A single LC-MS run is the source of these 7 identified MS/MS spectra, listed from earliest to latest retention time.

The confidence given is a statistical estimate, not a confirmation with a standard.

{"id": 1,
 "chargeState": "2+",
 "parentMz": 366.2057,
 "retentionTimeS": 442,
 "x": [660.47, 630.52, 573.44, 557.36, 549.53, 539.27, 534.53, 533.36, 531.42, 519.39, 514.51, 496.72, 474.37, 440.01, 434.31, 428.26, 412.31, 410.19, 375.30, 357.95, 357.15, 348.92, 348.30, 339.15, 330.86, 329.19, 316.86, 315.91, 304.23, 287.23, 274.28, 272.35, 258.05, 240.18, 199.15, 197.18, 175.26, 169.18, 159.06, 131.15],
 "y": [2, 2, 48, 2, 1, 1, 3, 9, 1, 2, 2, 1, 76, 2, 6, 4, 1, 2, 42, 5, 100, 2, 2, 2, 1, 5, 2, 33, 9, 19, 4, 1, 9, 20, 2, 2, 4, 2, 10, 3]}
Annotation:
y1 175.26
y2 304.23
y3 375.30
y4 474.37
y5 573.44
y6 660.47
b2 159.06
b3 258.05
b5 428.26
b6 557.36
b3-H2O 240.18
a2 131.15
y2-NH3 or y5++ 287.23
parent-H2O++ 357.15
Proposed peptide: ASVVAER (almost certain, 99%)
Error: -0.7 ppm | Explained intensity: 78%

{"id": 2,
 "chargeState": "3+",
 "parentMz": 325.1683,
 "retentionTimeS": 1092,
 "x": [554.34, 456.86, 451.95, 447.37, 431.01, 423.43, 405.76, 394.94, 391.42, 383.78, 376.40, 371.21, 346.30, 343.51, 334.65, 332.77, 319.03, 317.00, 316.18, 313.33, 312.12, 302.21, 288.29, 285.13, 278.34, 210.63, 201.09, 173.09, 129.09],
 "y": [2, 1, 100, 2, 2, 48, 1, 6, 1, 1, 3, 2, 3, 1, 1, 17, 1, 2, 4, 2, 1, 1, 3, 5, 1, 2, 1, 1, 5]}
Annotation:
y5++ 346.30
y6++ 394.94
y7++ 423.43
y8++ 451.95
b5++ 210.63
Proposed peptide: AGGPHYLMK (almost certain, 99%)
Error: -2.1 ppm | Explained intensity: 72%

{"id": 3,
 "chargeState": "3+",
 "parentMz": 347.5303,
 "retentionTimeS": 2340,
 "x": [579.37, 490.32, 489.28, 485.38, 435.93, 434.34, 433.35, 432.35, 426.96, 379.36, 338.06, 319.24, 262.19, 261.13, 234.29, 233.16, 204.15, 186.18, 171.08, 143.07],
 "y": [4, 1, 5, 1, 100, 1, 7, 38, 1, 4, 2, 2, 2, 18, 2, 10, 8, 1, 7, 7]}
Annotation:
y6++ 379.36
y7++ 435.93
b2 171.08
a2 143.07
Proposed peptide: AVLDKYGFK (highly likely, 90%)
Error: -1.1 ppm | Explained intensity: 53%

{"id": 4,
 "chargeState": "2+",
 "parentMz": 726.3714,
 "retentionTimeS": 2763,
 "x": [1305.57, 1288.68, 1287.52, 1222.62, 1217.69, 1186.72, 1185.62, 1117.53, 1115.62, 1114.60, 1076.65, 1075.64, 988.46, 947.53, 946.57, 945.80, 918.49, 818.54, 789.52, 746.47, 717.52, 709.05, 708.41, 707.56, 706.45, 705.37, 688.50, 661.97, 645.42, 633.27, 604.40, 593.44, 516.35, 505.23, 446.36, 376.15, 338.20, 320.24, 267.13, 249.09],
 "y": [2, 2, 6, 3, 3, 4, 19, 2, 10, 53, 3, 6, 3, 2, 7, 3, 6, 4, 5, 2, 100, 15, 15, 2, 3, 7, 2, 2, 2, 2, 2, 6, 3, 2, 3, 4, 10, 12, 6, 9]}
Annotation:
y4 446.36
y6 688.50
y7 789.52
y8 918.49
y10 1114.60
y11 1185.62
y11++ 593.44
y12++ 661.97
b2 267.13
b3 338.20
b12 1305.57
b2-H2O 249.09
b3-H2O 320.24
b5-H2O 516.35
b6-H2O 645.42
b7-H2O 746.47
b9-H2O 988.46
b10-H2O 1117.53
b12-H2O 1287.52
parent-H2O++ 717.52
y10 isotope 1115.62
y11 isotope 1186.72
b12-H2O isotope 1288.68
Proposed peptide: EHAPVETLEEAVK (almost certain, 99%)
Error: -1.5 ppm | Explained intensity: 76%

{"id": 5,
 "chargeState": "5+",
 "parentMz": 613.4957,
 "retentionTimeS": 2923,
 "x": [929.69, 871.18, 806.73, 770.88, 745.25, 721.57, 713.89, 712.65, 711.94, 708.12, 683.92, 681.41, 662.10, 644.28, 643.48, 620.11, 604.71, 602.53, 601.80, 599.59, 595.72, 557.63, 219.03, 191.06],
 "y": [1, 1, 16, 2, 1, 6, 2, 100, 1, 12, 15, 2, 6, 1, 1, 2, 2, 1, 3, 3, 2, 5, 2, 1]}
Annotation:
b11++ 604.71
Proposed peptide: AFDSYRGPELAPGVHVQSDKDIDNYNR (highly likely, 90%)
Error: -2.0 ppm | Explained intensity: 1%

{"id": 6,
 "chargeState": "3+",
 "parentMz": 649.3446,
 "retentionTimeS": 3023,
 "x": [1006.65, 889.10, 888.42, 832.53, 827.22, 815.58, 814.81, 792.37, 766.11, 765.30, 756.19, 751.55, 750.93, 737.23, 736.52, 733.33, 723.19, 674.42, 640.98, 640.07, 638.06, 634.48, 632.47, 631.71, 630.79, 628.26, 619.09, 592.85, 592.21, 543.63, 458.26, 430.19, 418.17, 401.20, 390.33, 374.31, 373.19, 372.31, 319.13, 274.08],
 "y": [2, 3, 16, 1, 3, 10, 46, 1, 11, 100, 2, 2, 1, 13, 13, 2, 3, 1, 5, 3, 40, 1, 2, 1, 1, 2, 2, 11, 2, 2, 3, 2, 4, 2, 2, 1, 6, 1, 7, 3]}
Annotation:
y12++ 736.52
y13++ 765.30
y14++ 814.81
y15++ 888.42
b3 319.13
b4 418.17
b15++ 827.22
y10-H2O++ 628.26
b4-NH3 401.20
b5-NH3 458.26
b12-H2O++ 640.98
Proposed peptide: GNFVGPTILHYVKPEM[+15.9949]K (highly likely, 90%)
Error: -0.6 ppm | Explained intensity: 60%

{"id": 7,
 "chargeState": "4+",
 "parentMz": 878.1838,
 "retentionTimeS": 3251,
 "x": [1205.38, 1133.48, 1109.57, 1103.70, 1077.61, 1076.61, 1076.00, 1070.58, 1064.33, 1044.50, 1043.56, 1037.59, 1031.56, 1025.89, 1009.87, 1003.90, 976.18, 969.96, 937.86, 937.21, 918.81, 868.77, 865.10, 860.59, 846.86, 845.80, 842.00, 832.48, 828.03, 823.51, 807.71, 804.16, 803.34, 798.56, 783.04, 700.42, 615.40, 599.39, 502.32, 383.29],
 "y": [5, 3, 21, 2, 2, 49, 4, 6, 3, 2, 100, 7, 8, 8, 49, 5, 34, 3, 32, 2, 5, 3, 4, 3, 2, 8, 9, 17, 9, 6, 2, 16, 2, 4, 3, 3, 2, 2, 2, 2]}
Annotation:
y4 502.32
y5 615.40
y22++ 1205.38
y22+++ 804.16
y23+++ 842.00
y26+++ 937.86
y27+++ 976.18
y28+++ 1009.87
y29+++ 1043.56
y30+++ 1076.61
b4 383.29
b7 700.42
b22-H2O++ or y31+++ 1109.57
Proposed peptide: IAVVTTDGETNPGGADSYTKEEGKEMTLLQAQR (highly likely, 90%)
Error: +2.0 ppm | Explained intensity: 72%

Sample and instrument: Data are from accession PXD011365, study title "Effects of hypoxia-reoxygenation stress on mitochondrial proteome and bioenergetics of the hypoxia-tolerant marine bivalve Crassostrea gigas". The sample originates from Magallana gigas. Conditions of this sample: material: gill mitochondria. Digestion enzyme: trypsin. MS/MS fragmentation: CID. Fragment m/z values are accurate only to about 0.5.